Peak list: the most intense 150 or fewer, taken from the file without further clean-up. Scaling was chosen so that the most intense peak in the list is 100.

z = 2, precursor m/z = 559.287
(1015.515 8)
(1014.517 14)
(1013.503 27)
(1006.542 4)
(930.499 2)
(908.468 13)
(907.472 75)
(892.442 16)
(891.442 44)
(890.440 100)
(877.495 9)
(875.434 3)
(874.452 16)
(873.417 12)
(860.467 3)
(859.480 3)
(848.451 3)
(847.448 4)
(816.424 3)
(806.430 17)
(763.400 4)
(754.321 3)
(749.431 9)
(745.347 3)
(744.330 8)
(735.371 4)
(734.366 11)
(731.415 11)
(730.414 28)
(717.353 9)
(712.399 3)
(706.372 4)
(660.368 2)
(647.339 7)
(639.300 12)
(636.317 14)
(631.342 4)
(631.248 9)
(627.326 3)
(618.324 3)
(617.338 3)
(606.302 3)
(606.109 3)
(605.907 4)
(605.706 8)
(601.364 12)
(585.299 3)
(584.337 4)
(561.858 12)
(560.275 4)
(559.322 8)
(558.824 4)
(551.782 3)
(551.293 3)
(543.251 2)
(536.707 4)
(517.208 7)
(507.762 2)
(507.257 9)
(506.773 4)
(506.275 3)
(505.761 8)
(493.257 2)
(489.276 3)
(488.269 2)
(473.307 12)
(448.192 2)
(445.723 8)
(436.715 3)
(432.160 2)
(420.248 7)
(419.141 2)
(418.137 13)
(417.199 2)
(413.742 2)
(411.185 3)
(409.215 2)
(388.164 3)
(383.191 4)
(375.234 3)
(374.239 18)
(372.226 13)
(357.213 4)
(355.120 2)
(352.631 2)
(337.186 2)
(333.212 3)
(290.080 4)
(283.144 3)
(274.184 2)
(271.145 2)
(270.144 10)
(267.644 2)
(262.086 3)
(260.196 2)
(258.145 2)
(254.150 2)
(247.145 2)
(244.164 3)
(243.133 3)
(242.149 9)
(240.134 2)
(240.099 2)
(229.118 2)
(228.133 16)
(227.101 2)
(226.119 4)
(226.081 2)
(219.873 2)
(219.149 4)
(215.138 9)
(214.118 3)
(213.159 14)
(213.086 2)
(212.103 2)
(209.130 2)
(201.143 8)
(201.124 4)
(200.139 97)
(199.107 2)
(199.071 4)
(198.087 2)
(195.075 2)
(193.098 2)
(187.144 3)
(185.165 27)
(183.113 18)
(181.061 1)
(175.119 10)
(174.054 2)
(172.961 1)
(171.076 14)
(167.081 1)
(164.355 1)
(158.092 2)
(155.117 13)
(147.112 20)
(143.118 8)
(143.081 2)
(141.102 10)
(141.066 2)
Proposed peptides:
  NIC[Carbamidomethyl]Q[Deamidated]QVNIK: firm
PTMs: carbamidomethylation on C3 and deamidation on Q4; Molecular formula: C46H80N14O16S; Explained intensity: 39%; Cleavages seen: 7 of 8; Organism: Homo sapiens; Measured neutral mass: 1116.559 Da; Order not shown by the fragments: N1-I2
Peak labels: y1 +K at 147.112, y2 +I at 260.196, y3 +N at 374.239, y4 +V at 473.307, y5 +Q at 601.364, y6 +Q[Deamidated] at 730.414, y7 +C[Carbamidomethyl] at 890.440, y7^2 at 445.723, b2 +NI at 228.133, b3 +C[Carbamidomethyl] at 388.164, b4 +Q[Deamidated] at 517.208, b6 +QV at 744.330, y3-NH3 at 357.213, y5-NH3 at 584.337, y7-NH3 at 873.417, a2 at 200.139, C[Carbamidomethyl]Q[Deamidated]Q internal at 418.137, a2+i at 201.143, C[Carbamidomethyl]Q[Deamidated]Q internal+i at 419.141, y6+i at 731.415, y7+i at 891.442, y7+2i at 892.442

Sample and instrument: Source organism: Homo sapiens. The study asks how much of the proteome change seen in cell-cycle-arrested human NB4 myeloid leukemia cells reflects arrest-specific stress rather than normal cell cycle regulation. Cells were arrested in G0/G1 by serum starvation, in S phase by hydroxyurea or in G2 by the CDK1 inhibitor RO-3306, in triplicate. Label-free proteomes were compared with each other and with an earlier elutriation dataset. Proteins were subjected to digestion with trypsin. Fragmentation: HCD.